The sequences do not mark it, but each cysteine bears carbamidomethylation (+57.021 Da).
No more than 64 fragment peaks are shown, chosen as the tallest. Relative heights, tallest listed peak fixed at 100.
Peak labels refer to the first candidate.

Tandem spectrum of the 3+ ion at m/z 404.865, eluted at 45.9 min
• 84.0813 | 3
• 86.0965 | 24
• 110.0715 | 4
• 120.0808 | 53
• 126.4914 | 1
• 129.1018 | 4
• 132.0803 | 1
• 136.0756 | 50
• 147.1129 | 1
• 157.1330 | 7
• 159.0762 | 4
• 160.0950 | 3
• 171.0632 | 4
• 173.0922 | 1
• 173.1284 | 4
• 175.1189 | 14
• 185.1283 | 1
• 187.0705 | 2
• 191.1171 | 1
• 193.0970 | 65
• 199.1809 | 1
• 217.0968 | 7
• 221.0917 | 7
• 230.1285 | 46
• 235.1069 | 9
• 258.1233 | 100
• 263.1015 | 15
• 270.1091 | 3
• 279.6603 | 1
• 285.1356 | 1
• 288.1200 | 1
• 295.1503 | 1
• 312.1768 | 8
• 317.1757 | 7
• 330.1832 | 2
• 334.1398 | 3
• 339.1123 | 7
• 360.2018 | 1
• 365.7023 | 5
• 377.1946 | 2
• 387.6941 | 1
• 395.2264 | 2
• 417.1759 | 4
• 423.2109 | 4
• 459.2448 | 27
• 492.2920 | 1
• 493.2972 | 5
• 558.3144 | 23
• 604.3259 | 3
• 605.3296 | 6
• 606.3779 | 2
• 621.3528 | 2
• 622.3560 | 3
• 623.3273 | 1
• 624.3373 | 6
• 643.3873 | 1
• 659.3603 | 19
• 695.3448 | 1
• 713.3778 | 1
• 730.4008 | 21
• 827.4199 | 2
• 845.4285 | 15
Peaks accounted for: 175.12 is y1 +R, 312.18 is y2 +H, 459.24 is y3 +F, 230.13 is y3^2, 558.31 is y4 +V, 279.66 is y4^2, 659.36 is y5 +T, 330.18 is y5^2, 730.40 is y6 +A, 365.70 is y6^2, 845.43 is y7 +D, 423.21 is y7^2, 221.09 is b2 +GY, 295.15 is y2-NH3, 713.38 is y6-NH3, 827.42 is y7-H2O, 193.10 is a2, 159.08 is int. DA-CO, 173.09 is int. AT, 187.07 is int. DA, 235.11 is int. FD-CO, 263.10 is int. FD, 270.11 is int. DAT-H2O, 285.14 is int. FH, 288.12 is int. DAT, 334.14 is int. FDA, 110.07 is imm. H, 120.08 is imm. F, 136.08 is imm. Y
Best match: GYFDATVFHR
Estimated probability: 0.99
Other contenders: none
Mods: none
Elemental formula: C57H77N15O15
Calculated monoisotopic mass: 1211.5724 Da
Matched intensity: 65%
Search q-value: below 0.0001
From protein: Peptidyl-prolyl cis-trans isomerase (SMACR_01262, A0A8S8ZS96)
Residues: 38-47
Species: Sordaria macrospora
Observed mass: 1211.573 Da

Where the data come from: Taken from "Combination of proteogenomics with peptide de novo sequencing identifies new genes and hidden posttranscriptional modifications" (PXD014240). The sample originates from Sordaria macrospora. The sample: strain: R19027 (wild type); genotype: wild type; genome: PRJNA391581; material: mycelium; time: 7 days; medium: BMM liquid medium; method: trypsin digestion, pH 8. Proteins were proteolysed with trypsin.